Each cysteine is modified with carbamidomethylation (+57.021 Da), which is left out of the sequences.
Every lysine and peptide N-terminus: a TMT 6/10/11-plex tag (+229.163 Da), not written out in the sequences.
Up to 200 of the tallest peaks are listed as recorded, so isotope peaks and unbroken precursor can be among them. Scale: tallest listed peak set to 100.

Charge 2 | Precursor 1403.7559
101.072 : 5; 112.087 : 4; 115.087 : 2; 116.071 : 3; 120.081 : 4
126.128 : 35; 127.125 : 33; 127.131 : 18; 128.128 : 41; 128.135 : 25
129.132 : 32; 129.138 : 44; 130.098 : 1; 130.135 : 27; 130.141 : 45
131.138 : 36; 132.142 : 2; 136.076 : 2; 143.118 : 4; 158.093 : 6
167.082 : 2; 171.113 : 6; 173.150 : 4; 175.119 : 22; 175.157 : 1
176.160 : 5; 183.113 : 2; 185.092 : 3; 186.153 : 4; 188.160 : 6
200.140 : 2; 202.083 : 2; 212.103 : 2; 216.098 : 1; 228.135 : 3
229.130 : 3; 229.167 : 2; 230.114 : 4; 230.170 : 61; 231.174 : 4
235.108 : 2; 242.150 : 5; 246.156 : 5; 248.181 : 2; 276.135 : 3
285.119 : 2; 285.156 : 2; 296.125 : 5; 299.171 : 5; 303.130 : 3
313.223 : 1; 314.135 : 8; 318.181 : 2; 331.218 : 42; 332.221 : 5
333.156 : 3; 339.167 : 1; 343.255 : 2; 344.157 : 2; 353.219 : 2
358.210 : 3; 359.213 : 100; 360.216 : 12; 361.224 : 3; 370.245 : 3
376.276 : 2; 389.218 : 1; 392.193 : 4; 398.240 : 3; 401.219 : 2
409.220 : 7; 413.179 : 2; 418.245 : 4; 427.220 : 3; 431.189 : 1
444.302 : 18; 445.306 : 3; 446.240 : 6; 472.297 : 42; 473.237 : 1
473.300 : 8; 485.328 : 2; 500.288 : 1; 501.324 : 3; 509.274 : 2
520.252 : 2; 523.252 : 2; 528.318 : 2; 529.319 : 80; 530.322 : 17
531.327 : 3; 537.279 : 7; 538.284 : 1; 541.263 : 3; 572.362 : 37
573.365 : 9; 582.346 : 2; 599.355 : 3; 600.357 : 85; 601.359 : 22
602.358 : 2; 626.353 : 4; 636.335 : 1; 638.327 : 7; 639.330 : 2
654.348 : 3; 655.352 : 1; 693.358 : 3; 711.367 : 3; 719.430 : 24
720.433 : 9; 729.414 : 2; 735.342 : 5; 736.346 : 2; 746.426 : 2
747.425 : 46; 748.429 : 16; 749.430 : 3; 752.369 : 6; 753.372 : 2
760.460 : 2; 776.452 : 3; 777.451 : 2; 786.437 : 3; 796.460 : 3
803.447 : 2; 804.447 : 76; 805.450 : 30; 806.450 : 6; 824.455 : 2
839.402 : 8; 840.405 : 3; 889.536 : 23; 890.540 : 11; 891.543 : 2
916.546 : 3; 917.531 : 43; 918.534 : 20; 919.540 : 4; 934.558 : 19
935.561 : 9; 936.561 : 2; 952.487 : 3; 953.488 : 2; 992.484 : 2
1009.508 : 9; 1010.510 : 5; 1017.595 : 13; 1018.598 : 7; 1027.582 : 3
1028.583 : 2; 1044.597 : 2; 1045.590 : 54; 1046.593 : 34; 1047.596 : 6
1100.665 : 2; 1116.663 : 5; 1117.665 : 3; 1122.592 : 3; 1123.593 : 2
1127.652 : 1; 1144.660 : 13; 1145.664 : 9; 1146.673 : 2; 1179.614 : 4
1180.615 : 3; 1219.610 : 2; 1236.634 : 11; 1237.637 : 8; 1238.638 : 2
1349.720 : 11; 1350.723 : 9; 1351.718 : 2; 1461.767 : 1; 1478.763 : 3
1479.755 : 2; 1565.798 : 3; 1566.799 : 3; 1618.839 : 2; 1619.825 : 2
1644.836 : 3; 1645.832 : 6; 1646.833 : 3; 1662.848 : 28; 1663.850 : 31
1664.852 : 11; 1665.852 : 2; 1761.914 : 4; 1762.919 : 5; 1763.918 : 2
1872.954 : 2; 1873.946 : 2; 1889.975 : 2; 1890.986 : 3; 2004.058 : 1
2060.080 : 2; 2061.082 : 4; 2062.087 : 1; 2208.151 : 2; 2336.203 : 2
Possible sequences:
1) ELGAFGLQVPSELGGLGLSNTQYAR (99%)
Mods: only the fixed ones; Monoisotopic mass: 2805.4864 Da; Error: +3.9 ppm; Intensity explained: 93%; Backbone bonds with an ion: 24 of 24; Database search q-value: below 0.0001; Organism: Mus musculus; Residues the ladder does not order: none
Assignments: 101.072: imm. Q, 112.087: imm. R-NH3, 120.081: imm. F, 126.128: reporter, 127.125: reporter, 127.131: reporter, 128.128: reporter, 128.135: reporter, 129.132: reporter, 129.138: reporter, 130.135: reporter, 130.141: reporter, 131.138: reporter, 132.142: reporter M+1, 136.076: imm. Y, 143.118: LG-CO internal, 158.093: y1-NH3, 167.082: PS-H2O internal, 171.113: LG internal, 175.119: y1, 185.092: PS internal, 200.140: QV-CO internal, 202.083: SN internal, 212.103: TQ-H2O internal, 216.098: NT internal, 228.135: QV internal, 229.130: y2-NH3, 230.114: TQ internal, 230.170: intact tag, 231.174: intact tag M+1, 235.108: YA internal, 242.150: LQ internal, 246.156: y2, 276.135: GAF internal, 285.119: SNT-H2O internal, 285.156: GGLG internal, 296.125: PSE-H2O internal, 299.171: GLQ internal, 303.130: SNT internal, 314.135: PSE internal, 318.181: FGL internal, 331.218: a1, 332.221: a1 M+1, 333.156: GAFG internal, 344.157: NTQ internal, 359.213: b1, 360.216: b1 M+1, 361.224: b1 M+2, 389.218: LGAF internal, 392.193: y3-NH3, 398.240: GLQV internal, 409.220: y3, 427.220: PSEL internal, 431.189: SNTQ internal, 444.302: a2, 445.306: a2 M+1, 446.240: FGLQ internal, 472.297: b2, 473.300: b2 M+1, 501.324: a3, 520.252: y4-NH3, 529.319: b3, 530.322: b3 M+1, 531.327: b3 M+2, 537.279: y4, 538.284: y4 M+1, 541.263: PSELGG internal, 572.362: a4, 573.365: a4 M+1, 582.346: b4-H2O, 600.357: b4, 601.359: b4 M+1, 602.358: b4 M+2, 638.327: y5, 639.330: y5 M+1, 719.430: a5, 720.433: a5 M+1, 729.414: b5-H2O, 735.342: y6-NH3, 736.346: y6-NH3 M+1, 747.425: b5, 748.429: b5 M+1, 749.430: b5 M+2, 752.369: y6, 753.372: y6 M+1, 776.452: a6, 777.451: a6 M+1, 786.437: b6-H2O, 804.447: b6, 805.450: b6 M+1, 806.450: b6 M+2, 839.402: y7, 840.405: y7 M+1, 889.536: a7, 890.540: a7 M+1, 891.543: a7 M+2, 917.531: b7, 918.534: b7 M+1, 919.540: b7 M+2, 952.487: y8, 953.488: y8 M+1, 992.484: y9-NH3, 1009.508: y9, 1010.510: y9 M+1, 1017.595: a8, 1018.598: a8 M+1, 1027.582: b8-H2O, 1028.583: b8-H2O M+1, 1045.590: b8, 1046.593: b8 M+1, 1047.596: b8 M+2, 1116.663: a9, 1117.665: a9 M+1, 1122.592: y10, 1123.593: y10 M+1, 1144.660: b9, 1145.664: b9 M+1, 1146.673: b9 M+2, 1179.614: y11, 1180.615: y11 M+1, 1219.610: y12-NH3, 1236.634: y12, 1237.637: y12 M+1, 1238.638: y12 M+2, 1349.720: y13, 1350.723: y13 M+1, 1351.718: y13 M+2, 1478.763: y14, 1479.755: y14 M+1, 1565.798: y15, 1566.799: y15 M+1, 1644.836: y16-H2O, 1645.832: y16-NH3, 1646.833: y16-NH3 M+1, 1662.848: y16, 1663.850: y16 M+1, 1664.852: y16 M+2, 1665.852: y16 M+3, 1761.914: y17, 1762.919: y17 M+1, 1763.918: y17 M+2, 1872.954: y18-NH3, 1873.946: y18-NH3 M+1, 1889.975: y18, 1890.986: y18 M+1, 2060.080: y20, 2061.082: y20 M+1, 2062.087: y20 M+2

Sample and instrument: The sample under study is from Mus musculus. Recorded for this sample: material: skeletal muscle. Cleavage enzyme: trypsin. Analysis was carried out on Q Exactive HF.